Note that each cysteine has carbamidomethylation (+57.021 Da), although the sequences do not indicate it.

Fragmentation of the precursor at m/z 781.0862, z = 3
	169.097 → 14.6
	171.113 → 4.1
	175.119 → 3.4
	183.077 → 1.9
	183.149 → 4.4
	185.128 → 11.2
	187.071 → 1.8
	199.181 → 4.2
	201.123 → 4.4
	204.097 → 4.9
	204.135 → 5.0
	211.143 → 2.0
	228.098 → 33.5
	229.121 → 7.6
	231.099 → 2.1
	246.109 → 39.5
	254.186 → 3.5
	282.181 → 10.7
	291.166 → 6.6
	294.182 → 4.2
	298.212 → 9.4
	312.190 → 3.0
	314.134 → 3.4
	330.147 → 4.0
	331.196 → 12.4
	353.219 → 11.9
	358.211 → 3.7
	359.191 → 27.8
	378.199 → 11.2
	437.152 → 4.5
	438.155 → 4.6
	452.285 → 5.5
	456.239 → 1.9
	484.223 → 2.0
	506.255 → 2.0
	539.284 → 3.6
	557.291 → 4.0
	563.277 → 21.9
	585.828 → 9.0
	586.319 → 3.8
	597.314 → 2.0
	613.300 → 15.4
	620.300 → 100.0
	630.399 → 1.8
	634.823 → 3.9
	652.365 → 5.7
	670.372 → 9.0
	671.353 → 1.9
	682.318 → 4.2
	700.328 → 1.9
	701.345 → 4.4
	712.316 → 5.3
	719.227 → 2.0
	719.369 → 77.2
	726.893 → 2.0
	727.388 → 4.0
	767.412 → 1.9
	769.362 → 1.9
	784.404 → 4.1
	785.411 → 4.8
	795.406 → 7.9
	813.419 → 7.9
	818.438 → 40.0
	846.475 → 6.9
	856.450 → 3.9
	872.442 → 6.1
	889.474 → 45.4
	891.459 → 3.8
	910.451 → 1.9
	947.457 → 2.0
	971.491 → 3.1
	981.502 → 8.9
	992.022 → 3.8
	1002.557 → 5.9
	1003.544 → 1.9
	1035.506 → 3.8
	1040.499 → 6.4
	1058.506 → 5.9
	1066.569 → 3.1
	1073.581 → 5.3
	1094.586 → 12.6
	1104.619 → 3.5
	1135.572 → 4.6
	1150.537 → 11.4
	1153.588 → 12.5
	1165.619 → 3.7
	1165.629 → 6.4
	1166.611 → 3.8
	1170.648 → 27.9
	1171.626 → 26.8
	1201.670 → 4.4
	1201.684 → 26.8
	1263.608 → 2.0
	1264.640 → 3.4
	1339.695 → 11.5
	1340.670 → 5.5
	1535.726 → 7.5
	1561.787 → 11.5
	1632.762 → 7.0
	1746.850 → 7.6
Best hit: SSALPTLWDSLPAIAVVGGQSSGK
Certainty: confident, 99%
Next best: none in contention
PTMs: none
Molecular formula: C104H169N27O34
Monoisotopic mass: 2340.2325 Da
Precursor mass error: +1.8 ppm
Intensity explained: 68%
Bond coverage: 20 of 23
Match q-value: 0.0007
Neutral mass: 2340.237 Da
Residues whose order the peaks leave open: S1-A3, G23-K24
Marked peaks:
620.300 → y_7
719.369 → y_8
889.474 → y_10
818.438 → y_9
246.109 → b_3
228.098 → b_3-H2O
1170.648 → y_13
359.191 → b_4
563.277 → y_6
613.300 → PTLWD internal
169.097 → PA internal
1153.588 → b_11-H2O
331.196 → a_4
353.219 → PAIA internal
1339.695 → b_13
378.199 → y_4
185.128 → AL internal
282.181 → ALP internal
585.828 → y_13^2
670.372 → b_7
291.166 → y_3
1040.499 → b_10-H2O
872.442 → y_10-NH3
1002.557 → y_11
1058.506 → b_10
652.365 → b_7-H2O
452.285 → PAIAV internal
1073.581 → y_12
204.135 → y_2
201.123 → SL internal
701.345 → y_8-H2O
183.149 → LP-CO internal
294.182 → LPT-H2O internal
171.113 → AV internal
557.291 → b_6
856.450 → b_8
992.022 → y_20^2
539.284 → b_6-H2O
971.491 → b_9
312.190 → LPT internal
211.143 → LP internal
506.255 → y_5
700.328 → PTLWDS internal
456.239 → b_5

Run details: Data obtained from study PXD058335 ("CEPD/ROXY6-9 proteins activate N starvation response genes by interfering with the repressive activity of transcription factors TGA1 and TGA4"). The analysed material came from Arabidopsis thaliana. Enzyme used for proteolysis: trypsin. Spectra from Q Exactive HF. Processing: isotope clusters collapsed and converted to charge 1; other peaks left as measured.